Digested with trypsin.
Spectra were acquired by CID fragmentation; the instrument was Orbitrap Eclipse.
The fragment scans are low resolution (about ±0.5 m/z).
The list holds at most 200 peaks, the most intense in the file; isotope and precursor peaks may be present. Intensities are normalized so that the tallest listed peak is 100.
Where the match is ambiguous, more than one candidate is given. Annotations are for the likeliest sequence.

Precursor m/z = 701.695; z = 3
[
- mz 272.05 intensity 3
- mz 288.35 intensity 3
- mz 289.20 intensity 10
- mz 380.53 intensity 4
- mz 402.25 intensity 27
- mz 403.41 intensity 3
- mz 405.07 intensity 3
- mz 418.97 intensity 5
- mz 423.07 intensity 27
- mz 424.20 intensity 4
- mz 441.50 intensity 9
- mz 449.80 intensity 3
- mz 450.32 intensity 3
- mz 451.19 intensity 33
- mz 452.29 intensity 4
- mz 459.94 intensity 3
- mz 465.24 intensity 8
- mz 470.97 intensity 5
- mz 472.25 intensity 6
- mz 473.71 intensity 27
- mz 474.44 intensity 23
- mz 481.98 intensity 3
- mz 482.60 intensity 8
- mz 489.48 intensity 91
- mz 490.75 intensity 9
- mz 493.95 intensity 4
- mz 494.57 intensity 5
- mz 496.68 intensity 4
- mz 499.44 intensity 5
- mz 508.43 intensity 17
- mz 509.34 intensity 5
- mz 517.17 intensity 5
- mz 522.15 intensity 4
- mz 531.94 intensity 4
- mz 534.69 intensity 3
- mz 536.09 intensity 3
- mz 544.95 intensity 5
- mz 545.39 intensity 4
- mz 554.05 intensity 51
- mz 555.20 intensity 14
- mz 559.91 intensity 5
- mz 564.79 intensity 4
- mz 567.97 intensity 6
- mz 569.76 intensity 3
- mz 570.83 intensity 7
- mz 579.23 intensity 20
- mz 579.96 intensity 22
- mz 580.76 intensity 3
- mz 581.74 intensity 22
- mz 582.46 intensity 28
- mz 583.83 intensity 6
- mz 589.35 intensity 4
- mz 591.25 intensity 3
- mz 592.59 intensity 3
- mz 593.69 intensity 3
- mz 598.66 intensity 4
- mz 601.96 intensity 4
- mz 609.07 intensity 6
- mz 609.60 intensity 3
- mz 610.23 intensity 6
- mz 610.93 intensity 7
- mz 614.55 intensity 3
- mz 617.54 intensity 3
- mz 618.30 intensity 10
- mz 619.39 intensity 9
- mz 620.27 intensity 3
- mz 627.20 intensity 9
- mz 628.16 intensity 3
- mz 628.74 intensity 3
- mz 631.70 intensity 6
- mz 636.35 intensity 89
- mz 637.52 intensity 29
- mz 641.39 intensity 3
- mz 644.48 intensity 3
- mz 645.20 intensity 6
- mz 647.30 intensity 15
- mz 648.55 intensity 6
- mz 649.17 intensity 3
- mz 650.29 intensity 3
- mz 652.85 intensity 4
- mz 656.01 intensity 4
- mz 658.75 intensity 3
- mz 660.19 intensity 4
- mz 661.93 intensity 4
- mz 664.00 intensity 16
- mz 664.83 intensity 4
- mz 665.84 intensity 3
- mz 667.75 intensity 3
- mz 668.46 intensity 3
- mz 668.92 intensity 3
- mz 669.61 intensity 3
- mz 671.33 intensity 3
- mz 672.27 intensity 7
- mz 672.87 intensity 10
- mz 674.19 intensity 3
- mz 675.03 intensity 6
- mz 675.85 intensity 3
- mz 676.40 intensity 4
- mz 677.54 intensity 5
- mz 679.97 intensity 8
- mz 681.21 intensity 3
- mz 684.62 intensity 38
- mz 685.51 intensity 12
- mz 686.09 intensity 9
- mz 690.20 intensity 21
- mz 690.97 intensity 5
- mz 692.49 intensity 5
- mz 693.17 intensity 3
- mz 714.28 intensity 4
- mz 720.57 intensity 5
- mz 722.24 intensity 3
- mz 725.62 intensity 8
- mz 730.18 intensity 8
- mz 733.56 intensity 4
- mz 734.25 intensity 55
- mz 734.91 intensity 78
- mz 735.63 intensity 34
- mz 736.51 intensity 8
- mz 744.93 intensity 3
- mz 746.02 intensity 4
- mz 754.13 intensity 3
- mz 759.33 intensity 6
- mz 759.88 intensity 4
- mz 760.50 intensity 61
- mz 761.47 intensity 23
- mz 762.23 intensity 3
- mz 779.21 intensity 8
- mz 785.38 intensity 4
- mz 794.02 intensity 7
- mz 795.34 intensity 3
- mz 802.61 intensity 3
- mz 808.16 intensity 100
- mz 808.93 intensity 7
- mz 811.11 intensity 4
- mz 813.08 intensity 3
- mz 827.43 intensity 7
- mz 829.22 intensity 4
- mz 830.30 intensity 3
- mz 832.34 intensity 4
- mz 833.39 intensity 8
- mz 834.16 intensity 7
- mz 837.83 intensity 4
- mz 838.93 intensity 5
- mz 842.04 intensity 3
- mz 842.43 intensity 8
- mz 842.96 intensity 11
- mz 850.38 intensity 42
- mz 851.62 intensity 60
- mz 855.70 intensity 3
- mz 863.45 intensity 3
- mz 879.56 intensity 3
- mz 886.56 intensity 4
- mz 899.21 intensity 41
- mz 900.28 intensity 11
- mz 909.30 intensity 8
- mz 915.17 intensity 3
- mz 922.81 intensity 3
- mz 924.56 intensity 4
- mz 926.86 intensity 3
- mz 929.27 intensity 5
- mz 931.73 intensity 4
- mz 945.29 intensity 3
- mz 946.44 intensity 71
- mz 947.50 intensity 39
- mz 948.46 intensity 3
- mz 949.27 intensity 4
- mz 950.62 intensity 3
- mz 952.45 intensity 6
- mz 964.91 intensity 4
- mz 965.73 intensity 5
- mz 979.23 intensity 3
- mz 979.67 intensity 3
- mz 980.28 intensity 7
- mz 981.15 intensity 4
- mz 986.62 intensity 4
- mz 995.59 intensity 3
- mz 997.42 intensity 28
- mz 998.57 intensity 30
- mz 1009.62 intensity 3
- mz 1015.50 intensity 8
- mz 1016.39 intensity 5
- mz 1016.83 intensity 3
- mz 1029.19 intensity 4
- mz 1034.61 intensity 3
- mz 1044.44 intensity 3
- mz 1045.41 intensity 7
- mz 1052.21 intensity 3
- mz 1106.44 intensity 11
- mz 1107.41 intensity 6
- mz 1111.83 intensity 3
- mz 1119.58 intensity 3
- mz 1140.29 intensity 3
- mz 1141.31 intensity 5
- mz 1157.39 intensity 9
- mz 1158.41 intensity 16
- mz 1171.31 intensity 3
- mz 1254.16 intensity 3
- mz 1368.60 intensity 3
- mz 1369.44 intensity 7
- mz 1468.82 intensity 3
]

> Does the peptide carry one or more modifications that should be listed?
Yes, the following: a TMTpro tag on the N-terminus and carbamidomethylation on C6.

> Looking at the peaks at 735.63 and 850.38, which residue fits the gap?
The gap is 114.75, which matches aspartate (D), residue mass 115.03.

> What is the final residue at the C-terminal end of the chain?
Arginine [R].

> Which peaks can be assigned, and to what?
y2 (289.20), y3 (402.25), y4 (489.48), y5 (636.35), y6 (735.63), y7 (850.38), y8 (997.42), y9 (1157.39), y9²⁺ (579.23), y13²⁺ (842.96), b3 (647.30), b4 (760.50), b5 (946.44), b6 (1106.44), b6²⁺ (554.05), b7²⁺ (627.20), b8 (1368.60), b8²⁺ (684.62), b9²⁺ (734.25), b10²⁺ (808.16), b11²⁺ (851.62), y7-NH3 (833.39), b11-H2O²⁺ (842.43), b12-H2O²⁺ (899.21), y5-H2O or b7-H2O²⁺ (618.30), y3 iso1 (403.41), y5 iso1 (637.52), y6 iso1 (736.51), b4 iso1 (761.47), b5 iso1 (947.50), b6 iso1 (1107.41)

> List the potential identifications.
1. [+304.2071]-NLDLWC[+57.0215]FDVFSLNR (99%)

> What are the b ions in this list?
b3, b4, b5, b6, b7, b8, b9, b10 and b11.